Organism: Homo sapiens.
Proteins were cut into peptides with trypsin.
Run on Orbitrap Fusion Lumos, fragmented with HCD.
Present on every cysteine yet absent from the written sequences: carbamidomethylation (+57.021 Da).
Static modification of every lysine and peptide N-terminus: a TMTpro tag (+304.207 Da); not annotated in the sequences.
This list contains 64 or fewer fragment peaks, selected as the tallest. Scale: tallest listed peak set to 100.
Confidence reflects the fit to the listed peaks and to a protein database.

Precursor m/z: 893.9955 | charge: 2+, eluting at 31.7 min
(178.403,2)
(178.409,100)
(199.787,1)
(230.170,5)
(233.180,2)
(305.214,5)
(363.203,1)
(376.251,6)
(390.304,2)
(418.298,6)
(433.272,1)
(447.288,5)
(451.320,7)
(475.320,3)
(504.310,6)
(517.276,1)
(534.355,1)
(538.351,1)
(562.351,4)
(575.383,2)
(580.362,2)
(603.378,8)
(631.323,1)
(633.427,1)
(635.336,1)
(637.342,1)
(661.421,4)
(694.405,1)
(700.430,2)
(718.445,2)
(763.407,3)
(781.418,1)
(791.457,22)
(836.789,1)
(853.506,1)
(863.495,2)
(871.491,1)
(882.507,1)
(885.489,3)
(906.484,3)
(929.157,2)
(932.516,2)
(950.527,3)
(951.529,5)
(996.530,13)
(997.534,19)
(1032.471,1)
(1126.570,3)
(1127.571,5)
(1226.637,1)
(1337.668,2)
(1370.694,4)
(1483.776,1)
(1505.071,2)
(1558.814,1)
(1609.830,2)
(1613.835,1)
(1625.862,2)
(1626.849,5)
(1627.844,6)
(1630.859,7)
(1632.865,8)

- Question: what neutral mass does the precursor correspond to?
  In daltons, 1785.976, from (m/z − 1.00728) × 2.

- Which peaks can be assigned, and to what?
  451.32 [y1] | 580.36 [y2] | 694.41 [y3] | 791.46 [y4] | 906.48 [y5] | 1126.57 [y7] | 418.30 [b1] | 475.32 [b2] | 562.35 [b3] | 661.42 [b4] | 718.45 [b5] | 996.53 [b7] | 700.43 [b5-H2O] | 863.50 [b6-H2O] | 390.30 [a1] | 534.36 [a3] | 633.43 [a4] | 885.49 [prec-NH3++] | 305.21 [whole tag]

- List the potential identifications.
  LGSVGYDPNEK
P(correct): 99%

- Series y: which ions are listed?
  y1, y2, y3, y4, y5 and y7.

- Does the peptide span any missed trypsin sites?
  No.